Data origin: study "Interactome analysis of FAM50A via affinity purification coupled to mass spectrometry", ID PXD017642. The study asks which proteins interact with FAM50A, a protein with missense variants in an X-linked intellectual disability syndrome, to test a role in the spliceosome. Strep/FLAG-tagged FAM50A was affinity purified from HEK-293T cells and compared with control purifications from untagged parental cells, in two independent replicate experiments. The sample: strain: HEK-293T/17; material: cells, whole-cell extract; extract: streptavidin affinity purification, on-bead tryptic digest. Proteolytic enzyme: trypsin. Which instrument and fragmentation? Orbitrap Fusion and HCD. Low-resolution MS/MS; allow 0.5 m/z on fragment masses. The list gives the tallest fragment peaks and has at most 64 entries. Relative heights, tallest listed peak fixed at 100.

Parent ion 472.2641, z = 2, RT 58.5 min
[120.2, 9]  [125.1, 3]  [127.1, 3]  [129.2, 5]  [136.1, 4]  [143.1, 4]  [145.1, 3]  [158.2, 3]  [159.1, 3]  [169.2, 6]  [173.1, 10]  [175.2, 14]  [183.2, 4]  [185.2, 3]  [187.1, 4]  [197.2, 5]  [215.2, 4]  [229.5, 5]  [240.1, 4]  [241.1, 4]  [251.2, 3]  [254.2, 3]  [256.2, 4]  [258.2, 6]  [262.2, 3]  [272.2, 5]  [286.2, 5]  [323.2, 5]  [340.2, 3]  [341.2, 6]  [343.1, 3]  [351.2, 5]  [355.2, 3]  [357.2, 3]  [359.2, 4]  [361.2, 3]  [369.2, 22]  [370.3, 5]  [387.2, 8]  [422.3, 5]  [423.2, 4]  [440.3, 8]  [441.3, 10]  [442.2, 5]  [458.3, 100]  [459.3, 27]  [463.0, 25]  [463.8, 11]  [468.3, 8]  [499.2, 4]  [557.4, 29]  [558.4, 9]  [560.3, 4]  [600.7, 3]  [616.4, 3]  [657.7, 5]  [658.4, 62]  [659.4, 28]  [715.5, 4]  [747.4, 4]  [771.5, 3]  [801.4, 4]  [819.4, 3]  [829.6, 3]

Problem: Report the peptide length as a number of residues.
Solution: Peptide length = 9 residues.

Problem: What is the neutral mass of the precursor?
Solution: It comes to 942.514 Da, via (m/z − 1.00728) × 2.

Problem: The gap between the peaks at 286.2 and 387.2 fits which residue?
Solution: Gap of 101.0 observed, consistent with residue mass 101.0 for threonine (T).

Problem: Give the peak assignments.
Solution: 173.1 is y2 +GP, 286.2 is y3 +I, 387.2 is y4 +T, 341.2 is b3 +ARI, 557.4 is b5 +TD, 658.4 is b6 +T, 771.5 is b7 +I, 369.2 is y4-18, 323.2 is b3-18, 370.3 is y4-18 iso1, 558.4 is b5 iso1, 659.4 is b6 iso1

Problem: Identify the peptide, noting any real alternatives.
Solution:
1. ARITDTIGP (0.95)

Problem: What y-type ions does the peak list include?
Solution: y2, y3 and y4.

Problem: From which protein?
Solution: BMP-2-inducible protein kinase (BMP2K, Q9NSY1), residues 355 to 363.

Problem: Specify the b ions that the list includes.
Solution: b3, b5, b6 and b7.